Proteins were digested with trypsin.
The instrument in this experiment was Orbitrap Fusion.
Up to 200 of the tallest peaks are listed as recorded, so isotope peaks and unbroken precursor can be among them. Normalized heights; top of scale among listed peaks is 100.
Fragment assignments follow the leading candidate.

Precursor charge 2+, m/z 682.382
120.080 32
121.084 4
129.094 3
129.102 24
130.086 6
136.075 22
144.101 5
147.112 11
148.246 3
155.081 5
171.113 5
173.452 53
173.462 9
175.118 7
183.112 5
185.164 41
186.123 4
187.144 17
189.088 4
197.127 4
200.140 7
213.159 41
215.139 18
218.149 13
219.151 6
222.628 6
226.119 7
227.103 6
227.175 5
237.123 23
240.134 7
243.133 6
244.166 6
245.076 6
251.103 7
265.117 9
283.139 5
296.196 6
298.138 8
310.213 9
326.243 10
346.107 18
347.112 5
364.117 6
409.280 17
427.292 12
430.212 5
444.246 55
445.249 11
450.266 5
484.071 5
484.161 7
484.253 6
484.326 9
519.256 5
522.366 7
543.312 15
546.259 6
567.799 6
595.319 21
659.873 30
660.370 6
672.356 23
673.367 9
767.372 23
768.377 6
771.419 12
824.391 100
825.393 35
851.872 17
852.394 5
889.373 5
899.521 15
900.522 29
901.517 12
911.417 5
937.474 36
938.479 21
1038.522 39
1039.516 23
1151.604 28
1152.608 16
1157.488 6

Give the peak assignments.
y1 +R: 175.118
y5: 595.319
y7 +GD: 767.372
y8 +G: 824.391
y9 +L: 937.474
y10 +T: 1038.522
y11 +L: 1151.604
b2 +IV: 213.159
b3 +L: 326.243
b4 +T: 427.292
b4-18: 409.280
b5-18: 522.366
a2: 185.164
immonium Y: 136.075
y7 isotope: 768.377
y8 isotope: 825.393
y9 isotope: 938.479
y10 isotope: 1039.516
y11 isotope: 1152.608

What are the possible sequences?
IVLTLGGDGSLYR
Chance of being right: 99%

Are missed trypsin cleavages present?
There are none.

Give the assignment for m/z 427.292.
The annotation at m/z 427.292 is b4, which stands for the first 4 residues (IVLT), charge 1+.

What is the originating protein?
Ribokinase (rbsK, A0ABV1D6T0, Enterocloster hominis), residues 210 to 222.